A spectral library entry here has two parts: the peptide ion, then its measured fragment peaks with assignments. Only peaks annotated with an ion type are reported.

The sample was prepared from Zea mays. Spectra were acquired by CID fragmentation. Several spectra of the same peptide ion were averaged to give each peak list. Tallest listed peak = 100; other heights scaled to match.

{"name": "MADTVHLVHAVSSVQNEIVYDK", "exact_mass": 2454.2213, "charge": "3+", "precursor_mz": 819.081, "peaks": [
  {"moz": 1282.620, "I": 41, "assignment": "y11 M+1"},
  {"moz": 1281.613, "I": 28, "assignment": "y11"},
  {"moz": 1194.590, "I": 32, "assignment": "y10"},
  {"moz": 1127.066, "I": 41, "assignment": "y20++"},
  {"moz": 1016.007, "I": 33, "assignment": "b19++"},
  {"moz": 1008.486, "I": 86, "assignment": "y8"},
  {"moz": 969.995, "I": 53, "assignment": "y17++ M+1"},
  {"moz": 969.496, "I": 37, "assignment": "y17++"},
  {"moz": 909.928, "I": 52, "assignment": "b17++"},
  {"moz": 881.430, "I": 43, "assignment": "y7 M+1"},
  {"moz": 880.429, "I": 38, "assignment": "y7"},
  {"moz": 867.430, "I": 35, "assignment": "b8"},
  {"moz": 813.395, "I": 81, "assignment": "prec-NH3+++"},
  {"moz": 813.070, "I": 61, "assignment": "prec-H2O+++"},
  {"moz": 788.889, "I": 49, "assignment": "b15++ M+1"},
  {"moz": 788.391, "I": 32, "assignment": "b15++"},
  {"moz": 724.866, "I": 41, "assignment": "b14++ M+1"},
  {"moz": 724.365, "I": 37, "assignment": "b14++"},
  {"moz": 715.354, "I": 68, "assignment": "b14-H2O++"},
  {"moz": 665.820, "I": 49, "assignment": "b13-H2O++"},
  {"moz": 631.312, "I": 77, "assignment": "b12++"},
  {"moz": 588.297, "I": 100, "assignment": "b11++ M+1"},
  {"moz": 587.797, "I": 98, "assignment": "b11++"},
  {"moz": 538.262, "I": 78, "assignment": "b10++"},
  {"moz": 524.265, "I": 46, "assignment": "y4"},
  {"moz": 502.744, "I": 56, "assignment": "b9++"},
  {"moz": 425.195, "I": 61, "assignment": "y3"}
]}
Est. probability: 0.99

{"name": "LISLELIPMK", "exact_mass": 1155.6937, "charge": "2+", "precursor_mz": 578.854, "peaks": [
  {"moz": 930.517, "I": 100, "assignment": "y8"},
  {"moz": 843.493, "I": 17, "assignment": "y7"},
  {"moz": 730.405, "I": 18, "assignment": "y6"},
  {"moz": 669.423, "I": 5, "assignment": "b6"},
  {"moz": 601.371, "I": 5, "assignment": "y5"},
  {"moz": 488.287, "I": 6, "assignment": "y4"},
  {"moz": 375.199, "I": 31, "assignment": "y3"},
  {"moz": 330.165, "I": 6, "assignment": "int SLE"},
  {"moz": 278.148, "I": 6, "assignment": "y2"},
  {"moz": 229.096, "I": 4, "assignment": "int PM"},
  {"moz": 227.169, "I": 6, "assignment": "b2"}
]}
Est. probability: 0.99

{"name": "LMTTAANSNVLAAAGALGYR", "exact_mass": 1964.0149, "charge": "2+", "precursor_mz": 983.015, "peaks": [
  {"moz": 1376.711, "I": 26, "assignment": "y14"},
  {"moz": 1175.641, "I": 22, "assignment": "y12"},
  {"moz": 1116.556, "I": 26, "assignment": "b11"},
  {"moz": 1062.603, "I": 26, "assignment": "y11 M+1"},
  {"moz": 1061.595, "I": 21, "assignment": "y11"},
  {"moz": 1003.472, "I": 43, "assignment": "b10"},
  {"moz": 974.479, "I": 93, "assignment": "prec-NH3++"},
  {"moz": 973.990, "I": 47, "assignment": "prec-H2O++"},
  {"moz": 962.534, "I": 90, "assignment": "y10"},
  {"moz": 904.411, "I": 21, "assignment": "b9"},
  {"moz": 861.446, "I": 47, "assignment": "y18++ M+1"},
  {"moz": 860.942, "I": 30, "assignment": "y18++"},
  {"moz": 849.445, "I": 96, "assignment": "y9"},
  {"moz": 790.361, "I": 26, "assignment": "b8"},
  {"moz": 778.409, "I": 100, "assignment": "y8"},
  {"moz": 707.373, "I": 80, "assignment": "y7"},
  {"moz": 703.338, "I": 26, "assignment": "b7"},
  {"moz": 636.338, "I": 80, "assignment": "y6"},
  {"moz": 589.298, "I": 29, "assignment": "b6"},
  {"moz": 579.315, "I": 21, "assignment": "y5"},
  {"moz": 518.256, "I": 35, "assignment": "b5"},
  {"moz": 508.278, "I": 30, "assignment": "y4"},
  {"moz": 500.245, "I": 22, "assignment": "b5-H2O"},
  {"moz": 395.198, "I": 58, "assignment": "y3"}
]}
Est. probability: 0.99